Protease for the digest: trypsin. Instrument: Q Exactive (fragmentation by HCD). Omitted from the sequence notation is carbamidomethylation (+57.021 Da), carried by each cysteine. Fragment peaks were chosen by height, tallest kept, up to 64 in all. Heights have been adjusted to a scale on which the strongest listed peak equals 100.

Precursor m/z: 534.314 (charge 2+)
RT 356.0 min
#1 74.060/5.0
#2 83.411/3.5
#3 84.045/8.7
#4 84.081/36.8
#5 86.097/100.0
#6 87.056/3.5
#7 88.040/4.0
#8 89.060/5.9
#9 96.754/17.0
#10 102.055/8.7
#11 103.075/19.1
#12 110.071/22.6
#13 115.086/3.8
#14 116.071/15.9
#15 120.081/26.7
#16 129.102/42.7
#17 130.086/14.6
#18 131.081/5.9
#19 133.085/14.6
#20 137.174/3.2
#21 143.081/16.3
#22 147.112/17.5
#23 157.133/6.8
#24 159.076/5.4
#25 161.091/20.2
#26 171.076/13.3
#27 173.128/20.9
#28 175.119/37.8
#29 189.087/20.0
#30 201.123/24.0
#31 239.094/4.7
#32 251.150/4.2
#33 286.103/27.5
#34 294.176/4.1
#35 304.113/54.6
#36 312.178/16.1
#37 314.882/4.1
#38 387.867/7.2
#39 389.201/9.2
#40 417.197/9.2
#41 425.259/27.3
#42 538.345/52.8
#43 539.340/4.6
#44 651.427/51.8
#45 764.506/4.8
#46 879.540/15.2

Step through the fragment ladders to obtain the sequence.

The neutral mass of the precursor (m/z 534.314, 2+) is 1066.613 Da.

y series, C-terminal residue first, counted from water plus a proton (19.018):
y1 175.119: +156.101 = R
y2 312.178: +137.059 = H
y3 425.259: +113.081 = L/I
y4 538.345: +113.086 = L/I
y5 651.427: +113.082 = L/I
y6 764.506: +113.079 = L/I
y7 879.540: +115.034 = D
The gap from the last y ion to the whole peptide (MH+) is 188.08, which corresponds to a gap, perhaps G + M, or S + T

With a proton (1.007) as the starting point, the b ladder from the N-terminus reads:
b2 189.087: +188.080 = a gap, perhaps G + M, or S + T
b3 304.113: +115.026 = D
b4 417.197: +113.084 = L/I

From these steps alone: [gap 188.080]DLLLLHR. Each L may be isoleucine.

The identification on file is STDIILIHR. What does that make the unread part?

ST accounts for the 188.080 gap (calc. 188.080).
Whole peptide: calculated 1066.613 Da, measured 1066.613.

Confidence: 0.99
Fragment matches: 175.119 y1; 312.178 y2; 425.259 y3; 538.345 y4; 651.427 y5; 764.506 y6; 879.540 y7; 189.087 b2; 304.113 b3; 417.197 b4; 171.076 b2-H2O; 286.103 b3-H2O; 161.091 a2; 389.201 a4; 251.150 internal-IH; 74.060 Imm-T; 86.097 Imm-L/I; 88.040 Imm-D; 110.071 Imm-H